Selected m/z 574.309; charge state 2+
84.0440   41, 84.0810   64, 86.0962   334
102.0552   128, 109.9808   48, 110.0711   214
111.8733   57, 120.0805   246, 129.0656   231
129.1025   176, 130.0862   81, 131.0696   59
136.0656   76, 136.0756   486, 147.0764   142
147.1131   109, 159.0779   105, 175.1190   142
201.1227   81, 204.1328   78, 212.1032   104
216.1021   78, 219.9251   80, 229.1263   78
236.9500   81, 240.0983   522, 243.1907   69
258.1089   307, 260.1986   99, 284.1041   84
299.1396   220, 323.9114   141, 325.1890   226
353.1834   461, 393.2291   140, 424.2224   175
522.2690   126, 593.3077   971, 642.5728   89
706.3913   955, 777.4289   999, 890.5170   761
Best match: EQLAIAEFAR (very high, 99%)
Modified residues: none
Formula: C51H82N14O16
Calculated monoisotopic mass: 1146.6033 Da
Bonds covered: 7 of 9
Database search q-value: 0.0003
Order not shown by the fragments: E1-Q2, F8-A9
Annotated peaks:
y1	175.1190
y3	393.2291
y4	522.2690
y5	593.3077
y6	706.3913
y7	777.4289
y8	890.5170
b2	258.1089
y2-NH3	229.1263
b2-H2O	240.0983
b3-H2O	353.1834
b4-H2O	424.2224
a1	102.0552
imm E-H2O	84.0440
imm L/I	86.0962
imm F	120.0805

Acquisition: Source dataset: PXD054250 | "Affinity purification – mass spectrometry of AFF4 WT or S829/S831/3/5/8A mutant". Taxon: Homo sapiens. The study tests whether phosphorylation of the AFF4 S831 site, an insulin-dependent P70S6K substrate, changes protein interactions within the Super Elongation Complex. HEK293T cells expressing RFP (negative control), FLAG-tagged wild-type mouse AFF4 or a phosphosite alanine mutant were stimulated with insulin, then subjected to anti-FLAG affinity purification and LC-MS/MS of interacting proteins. Digestion protease: trypsin. Instrument | Orbitrap Fusion Lumos. Fragments with a clear isotope pattern were recalculated as singly charged ions.